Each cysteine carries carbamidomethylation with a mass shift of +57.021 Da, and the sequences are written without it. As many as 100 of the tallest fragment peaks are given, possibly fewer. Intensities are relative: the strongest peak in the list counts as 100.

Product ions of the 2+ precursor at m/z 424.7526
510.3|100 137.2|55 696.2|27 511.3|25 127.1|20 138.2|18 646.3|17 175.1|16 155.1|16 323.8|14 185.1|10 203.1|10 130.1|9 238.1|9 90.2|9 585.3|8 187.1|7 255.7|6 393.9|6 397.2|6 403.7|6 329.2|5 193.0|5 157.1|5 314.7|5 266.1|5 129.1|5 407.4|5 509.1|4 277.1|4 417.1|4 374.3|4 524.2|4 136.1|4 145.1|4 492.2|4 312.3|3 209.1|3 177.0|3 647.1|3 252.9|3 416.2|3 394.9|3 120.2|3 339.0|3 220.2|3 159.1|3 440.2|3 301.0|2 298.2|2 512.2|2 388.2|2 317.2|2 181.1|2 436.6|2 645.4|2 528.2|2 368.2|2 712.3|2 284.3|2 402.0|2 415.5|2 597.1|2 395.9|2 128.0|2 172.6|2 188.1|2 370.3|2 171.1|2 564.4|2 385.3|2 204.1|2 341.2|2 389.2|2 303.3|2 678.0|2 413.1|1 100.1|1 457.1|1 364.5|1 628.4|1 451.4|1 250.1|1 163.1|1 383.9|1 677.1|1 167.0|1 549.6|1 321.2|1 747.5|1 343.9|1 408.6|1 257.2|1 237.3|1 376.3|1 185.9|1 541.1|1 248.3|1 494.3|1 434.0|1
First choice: TTK(+8)PLDR(+10)
Match confidence: almost certain
Close rivals: none
Molecular formula: C23[13C]12H63N5[15N]6O12
Mass error: +2.8 ppm
Share of listed intensity explained: 34%
Neutral mass: 847.491 Da
Ions assigned: y4 (510.3), y4 13C (511.3), y5 or b6-H2O (646.3), a2 (175.1), y5²⁺ or b6-H2O²⁺ (323.8), y1 (185.1), b2 (203.1), y4-H2O (492.2)

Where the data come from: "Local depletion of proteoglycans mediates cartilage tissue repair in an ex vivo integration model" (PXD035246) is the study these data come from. The sample material stems from Sus scrofa domesticus. Recorded for this sample: material: articular cartilage explant; medium: SILAC DMEM with 10% dialyzed FBS, heavy arginine and lysine. The digestion used trypsin. Instrument: Orbitrap Fusion Lumos, HCD. Fragment masses are of low resolution, good to about 0.5 m/z.